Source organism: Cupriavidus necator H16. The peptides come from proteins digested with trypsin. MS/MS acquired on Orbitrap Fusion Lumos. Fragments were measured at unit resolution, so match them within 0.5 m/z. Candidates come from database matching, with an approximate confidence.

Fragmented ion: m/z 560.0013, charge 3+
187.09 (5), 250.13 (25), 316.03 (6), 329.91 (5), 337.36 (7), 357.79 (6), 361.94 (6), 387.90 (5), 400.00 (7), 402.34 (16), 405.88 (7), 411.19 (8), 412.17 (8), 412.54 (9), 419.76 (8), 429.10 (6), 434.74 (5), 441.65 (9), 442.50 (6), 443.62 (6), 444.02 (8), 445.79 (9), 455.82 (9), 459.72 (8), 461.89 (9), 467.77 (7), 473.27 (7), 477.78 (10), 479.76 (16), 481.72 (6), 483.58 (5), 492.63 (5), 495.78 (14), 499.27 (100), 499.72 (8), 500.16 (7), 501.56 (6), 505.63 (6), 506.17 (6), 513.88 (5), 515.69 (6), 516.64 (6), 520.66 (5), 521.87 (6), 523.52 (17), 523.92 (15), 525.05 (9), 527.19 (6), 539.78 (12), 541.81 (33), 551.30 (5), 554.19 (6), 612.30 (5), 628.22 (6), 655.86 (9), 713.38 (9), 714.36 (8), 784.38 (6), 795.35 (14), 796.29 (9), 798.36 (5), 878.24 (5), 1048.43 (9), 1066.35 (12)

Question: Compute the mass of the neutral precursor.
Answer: 1676.982 Da = 3 × (m/z − 1.00728).

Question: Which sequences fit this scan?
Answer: [Gln->pyro-Glu]-QDVLDKIVATIPVKR
Conf.: 99%

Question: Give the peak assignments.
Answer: 402.34 y3 | 499.27 y4 | 250.13 y4++ | 612.30 y5 | 713.38 y6 | 554.19 b5 | 795.35 b7 | 411.19 a4 | 796.29 b7 isotope

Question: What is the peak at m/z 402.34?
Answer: Peak at m/z 402.34, assigned y3: the last 3 residues (VKR), charge 1+.